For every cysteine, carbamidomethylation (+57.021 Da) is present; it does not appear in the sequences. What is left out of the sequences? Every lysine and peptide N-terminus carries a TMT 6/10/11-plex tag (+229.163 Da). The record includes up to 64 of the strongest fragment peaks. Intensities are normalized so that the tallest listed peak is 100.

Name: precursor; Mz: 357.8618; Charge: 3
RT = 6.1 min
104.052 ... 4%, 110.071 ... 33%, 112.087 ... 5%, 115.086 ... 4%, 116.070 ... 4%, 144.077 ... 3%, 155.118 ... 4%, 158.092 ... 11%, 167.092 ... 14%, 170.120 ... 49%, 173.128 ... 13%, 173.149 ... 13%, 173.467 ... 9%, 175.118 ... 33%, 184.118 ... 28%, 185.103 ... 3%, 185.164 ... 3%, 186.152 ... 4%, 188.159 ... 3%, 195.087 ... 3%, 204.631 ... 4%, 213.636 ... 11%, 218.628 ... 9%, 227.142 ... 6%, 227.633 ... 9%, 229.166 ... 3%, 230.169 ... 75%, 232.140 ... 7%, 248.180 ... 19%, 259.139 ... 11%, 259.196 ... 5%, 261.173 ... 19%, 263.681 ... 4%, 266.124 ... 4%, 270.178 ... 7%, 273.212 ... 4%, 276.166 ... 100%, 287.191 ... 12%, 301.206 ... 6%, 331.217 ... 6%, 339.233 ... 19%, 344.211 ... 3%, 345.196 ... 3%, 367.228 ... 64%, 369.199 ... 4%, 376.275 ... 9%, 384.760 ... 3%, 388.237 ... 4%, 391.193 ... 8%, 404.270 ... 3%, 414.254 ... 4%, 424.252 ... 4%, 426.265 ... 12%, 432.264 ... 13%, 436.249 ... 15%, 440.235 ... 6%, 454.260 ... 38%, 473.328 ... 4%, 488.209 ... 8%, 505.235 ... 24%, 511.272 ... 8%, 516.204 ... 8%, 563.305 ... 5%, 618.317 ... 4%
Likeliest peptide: HSLNDTR
Estimated probability: 0.99
Modified residues: only the fixed ones
Share of listed intensity explained: 61%
Backbone bonds with an ion: 6 of 6
Protein: Uncharacterized protein (CTHT_0049450, G0SB98)
Species: Chaetomium thermophilum
Measured neutral mass: 1070.564 Da
Peak labels: 110.071 imm H | 112.087 imm R-NH3 | 158.092 y1-NH3 | 175.118 y1 | 184.118 b1++ | 218.628 b2-H2O++ | 227.633 b2++ | 230.169 whole tag | 259.139 y2-NH3 | 276.166 y2 | 339.233 a1 | 367.228 b1 | 391.193 y3 | 426.265 a2 | 436.249 b2-H2O | 454.260 b2 | 488.209 y4-NH3 | 505.235 y4 | 618.317 y5

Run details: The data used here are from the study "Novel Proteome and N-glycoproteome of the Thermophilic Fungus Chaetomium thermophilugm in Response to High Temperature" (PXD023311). The sample analysed here came from Thermochaetoides thermophila. Experimental condition: strain: CGMCC 3.17990; material: mycelium; medium: CCM medium; time: 3 days growth; temperature: 30, 50 and 55 °C mixed in one TMT set; fraction: 12. Digestion: trypsin. Spectra from Q Exactive Plus, fragmentation method HCD.